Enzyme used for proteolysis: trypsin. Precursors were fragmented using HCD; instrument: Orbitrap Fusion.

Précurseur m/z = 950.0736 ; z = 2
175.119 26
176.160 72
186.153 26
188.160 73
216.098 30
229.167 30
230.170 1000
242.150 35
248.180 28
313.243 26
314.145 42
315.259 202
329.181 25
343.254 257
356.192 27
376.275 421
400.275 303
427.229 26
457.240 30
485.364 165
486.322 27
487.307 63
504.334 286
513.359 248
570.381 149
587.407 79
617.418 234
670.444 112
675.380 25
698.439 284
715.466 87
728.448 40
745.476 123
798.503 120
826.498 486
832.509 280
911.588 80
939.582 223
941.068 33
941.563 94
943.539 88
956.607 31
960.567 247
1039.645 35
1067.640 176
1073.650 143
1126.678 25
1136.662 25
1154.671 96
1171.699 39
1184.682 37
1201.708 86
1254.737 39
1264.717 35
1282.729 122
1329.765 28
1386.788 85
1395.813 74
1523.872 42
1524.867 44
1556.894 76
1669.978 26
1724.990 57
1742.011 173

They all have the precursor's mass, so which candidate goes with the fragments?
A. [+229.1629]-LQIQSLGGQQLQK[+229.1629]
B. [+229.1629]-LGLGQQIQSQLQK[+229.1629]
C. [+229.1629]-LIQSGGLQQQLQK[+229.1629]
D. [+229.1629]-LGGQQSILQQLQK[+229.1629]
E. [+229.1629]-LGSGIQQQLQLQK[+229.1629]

Choice B, [+229.1629]-LGLGQQIQSQLQK[+229.1629]. Matched b and y ions by option: 10 for A, 23 for B, 12 for C, 11 for D and 12 for E.

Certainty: 99%
Peak assignments:
* 216.098 = int QS
* 230.170 = tag ion
* 242.150 = int QI
* 314.145 = int GQQ
* 315.259 = a1
* 329.181 = int IQS
* 343.254 = b1
* 356.192 = int GLGQ
* 376.275 = y1
* 400.275 = b2
* 427.229 = int LGQQ
* 457.240 = int QIQS
* 485.364 = a3
* 486.322 = y2-H2O
* 487.307 = y2-NH3
* 504.334 = y2
* 513.359 = b3
* 570.381 = b4
* 617.418 = y3
* 670.444 = a5
* 698.439 = b5
* 728.448 = y4-NH3
* 745.476 = y4
* 798.503 = a6
* 826.498 = b6
* 832.509 = y5
* 911.588 = a7
* 939.582 = b7
* 941.068 = precursor-H2O^2
* 941.563 = precursor-NH3^2
* 943.539 = y6-NH3
* 960.567 = y6
* 1039.645 = a8
* 1067.640 = b8
* 1073.650 = y7
* 1126.678 = a9
* 1136.662 = b9-H2O
* 1154.671 = b9
* 1184.682 = y8-NH3
* 1201.708 = y8
* 1254.737 = a10
* 1264.717 = b10-H2O
* 1282.729 = b10
* 1329.765 = y9
* 1386.788 = y10
* 1395.813 = b11
* 1523.872 = b12
* 1524.867 = b12 iso1
* 1556.894 = y12